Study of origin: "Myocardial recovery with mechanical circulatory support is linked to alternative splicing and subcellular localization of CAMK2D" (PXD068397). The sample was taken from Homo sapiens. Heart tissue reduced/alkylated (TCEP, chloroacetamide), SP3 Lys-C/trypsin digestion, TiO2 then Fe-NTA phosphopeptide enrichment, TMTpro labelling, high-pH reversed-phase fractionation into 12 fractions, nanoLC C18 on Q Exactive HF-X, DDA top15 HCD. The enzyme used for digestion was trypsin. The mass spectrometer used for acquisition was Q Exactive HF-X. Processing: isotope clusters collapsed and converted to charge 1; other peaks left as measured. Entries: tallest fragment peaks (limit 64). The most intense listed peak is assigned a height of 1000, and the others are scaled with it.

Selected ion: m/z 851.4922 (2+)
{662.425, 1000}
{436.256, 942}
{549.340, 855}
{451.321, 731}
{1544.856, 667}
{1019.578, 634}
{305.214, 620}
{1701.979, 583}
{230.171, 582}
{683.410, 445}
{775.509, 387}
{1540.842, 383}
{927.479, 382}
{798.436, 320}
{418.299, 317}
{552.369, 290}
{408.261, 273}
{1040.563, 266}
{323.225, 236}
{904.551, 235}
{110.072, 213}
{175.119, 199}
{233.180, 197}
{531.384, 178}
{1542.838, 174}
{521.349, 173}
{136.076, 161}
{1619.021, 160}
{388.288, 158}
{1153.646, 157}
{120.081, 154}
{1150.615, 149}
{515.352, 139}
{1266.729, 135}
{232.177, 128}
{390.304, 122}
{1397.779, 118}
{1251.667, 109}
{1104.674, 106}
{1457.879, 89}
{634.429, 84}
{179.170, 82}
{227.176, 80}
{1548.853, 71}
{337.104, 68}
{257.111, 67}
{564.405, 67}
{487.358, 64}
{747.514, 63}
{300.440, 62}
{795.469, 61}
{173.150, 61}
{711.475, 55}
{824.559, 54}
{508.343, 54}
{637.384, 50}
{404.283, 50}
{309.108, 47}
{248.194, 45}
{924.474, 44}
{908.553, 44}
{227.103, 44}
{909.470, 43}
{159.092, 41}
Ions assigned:
y1 +K[TMTpro] 451.321
y2 +T 552.369
y3 +M 683.410
y4 +D 798.436
y5 +E 927.479
y6 +I 1040.563
y7 +L 1153.646
y8 +L 1266.729
b1 +[TMTpro]-M 436.256
b2 +L 549.340
b3 +L 662.425
b4 +I 775.509
b5 +E 904.551
b6 +D 1019.578
b7 +M 1150.615
b8 +T 1251.667
y5-H2O 909.470
a1 408.261
a2 521.349
a3 634.429
a4 747.514
precursor 1701.979
int(LL) 227.176
cleaved tag 305.214
Call: [TMTpro]-MLLIEDMTK[TMTpro]
How sure: 99%
Elemental formula: C63[13C]14H134N12[15N]4O21S2; Monoisotopic mass: 1700.9702 Da; Mass error: -0.2 ppm; Bond coverage: 8 of 8; Protein match: Titin (TTN, Q8WZ42); Taxon: Homo sapiens; Peptide ends: one end was not made by the enzyme